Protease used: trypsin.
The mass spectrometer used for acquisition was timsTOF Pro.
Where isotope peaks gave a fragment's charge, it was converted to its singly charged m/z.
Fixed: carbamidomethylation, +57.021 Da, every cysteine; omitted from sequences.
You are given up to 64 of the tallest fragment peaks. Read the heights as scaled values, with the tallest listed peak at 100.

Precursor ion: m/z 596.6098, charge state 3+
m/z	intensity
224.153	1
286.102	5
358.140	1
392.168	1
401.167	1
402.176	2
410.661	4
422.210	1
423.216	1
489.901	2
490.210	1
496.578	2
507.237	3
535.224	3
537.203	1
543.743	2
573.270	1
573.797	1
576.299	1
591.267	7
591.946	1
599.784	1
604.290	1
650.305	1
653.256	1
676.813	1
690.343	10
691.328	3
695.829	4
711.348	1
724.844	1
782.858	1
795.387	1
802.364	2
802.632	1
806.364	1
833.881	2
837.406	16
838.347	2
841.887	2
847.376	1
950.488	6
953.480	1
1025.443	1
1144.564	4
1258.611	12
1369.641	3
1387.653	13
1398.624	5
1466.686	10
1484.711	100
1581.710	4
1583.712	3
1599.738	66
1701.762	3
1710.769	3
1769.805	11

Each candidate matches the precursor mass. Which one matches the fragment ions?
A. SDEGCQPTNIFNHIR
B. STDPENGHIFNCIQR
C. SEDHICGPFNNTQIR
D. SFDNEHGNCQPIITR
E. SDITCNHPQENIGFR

Answer: B
A count of matched b and y ions gives 0 for A, 10 for B, 0 for C, 0 for D and 0 for E.

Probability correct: 0.99
Fragment annotation:
mz,ion
286.102,b3-H2O
401.167,b4
410.661,b8-H2O++
535.224,int PENGH
576.299,y4
690.343,y5
837.406,y6
841.887,y14-H2O++
950.488,y7
1144.564,y9
1258.611,y10
1369.641,y11-H2O
1387.653,y11
1466.686,y12-H2O
1484.711,y12
1581.710,y13-H2O
1599.738,y13